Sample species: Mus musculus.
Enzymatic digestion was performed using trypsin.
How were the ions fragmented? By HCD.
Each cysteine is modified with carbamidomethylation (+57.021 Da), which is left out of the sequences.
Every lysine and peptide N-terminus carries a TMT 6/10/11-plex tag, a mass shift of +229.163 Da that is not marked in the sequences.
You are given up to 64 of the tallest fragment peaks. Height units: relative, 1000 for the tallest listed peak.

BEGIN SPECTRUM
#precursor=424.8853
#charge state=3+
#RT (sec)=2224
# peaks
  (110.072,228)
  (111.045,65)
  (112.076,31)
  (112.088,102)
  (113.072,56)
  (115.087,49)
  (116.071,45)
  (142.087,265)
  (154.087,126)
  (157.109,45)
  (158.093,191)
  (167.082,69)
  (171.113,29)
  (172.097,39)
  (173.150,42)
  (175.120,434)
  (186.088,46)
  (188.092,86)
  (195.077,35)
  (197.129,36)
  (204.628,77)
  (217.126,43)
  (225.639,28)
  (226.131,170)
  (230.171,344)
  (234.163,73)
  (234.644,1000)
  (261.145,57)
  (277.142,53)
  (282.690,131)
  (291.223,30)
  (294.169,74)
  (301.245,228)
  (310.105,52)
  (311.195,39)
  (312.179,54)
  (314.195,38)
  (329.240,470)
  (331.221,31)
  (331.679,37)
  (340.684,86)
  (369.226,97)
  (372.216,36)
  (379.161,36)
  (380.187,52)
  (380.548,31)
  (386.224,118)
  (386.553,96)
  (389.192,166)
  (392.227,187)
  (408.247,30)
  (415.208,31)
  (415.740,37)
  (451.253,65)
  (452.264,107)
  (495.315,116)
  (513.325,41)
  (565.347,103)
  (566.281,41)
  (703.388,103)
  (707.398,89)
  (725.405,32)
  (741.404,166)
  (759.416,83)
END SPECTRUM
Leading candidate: VPS(+79.97)PDHRR, 0.99
Precursor error: +0.2 ppm; Matched intensity: 57%; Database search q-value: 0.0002; Protein match: Pre-mRNA-splicing factor 38A (Prpf38a, Q4FK66); Observed mass: 1271.634 Da; Stretches of unproven order: P2-S3, P4-D5
Peak assignments: 110.072: immonium H, 112.088: immonium R-NH3, 157.109: y1-H2O, 158.093: y1-NH3, 175.120: y1, 226.131: y3-NH3++, 230.171: tag ion, 234.644: y3++, 294.169: HR internal, 301.245: a1, 314.195: y2-NH3, 329.240: b1, 331.221: y2, 331.679: y5-H2O++, 340.684: y5++, 392.227: parent-H3PO4+++, 451.253: y3-NH3, 495.315: b3-H3PO4, 566.281: y4-NH3, 707.398: b5-H3PO4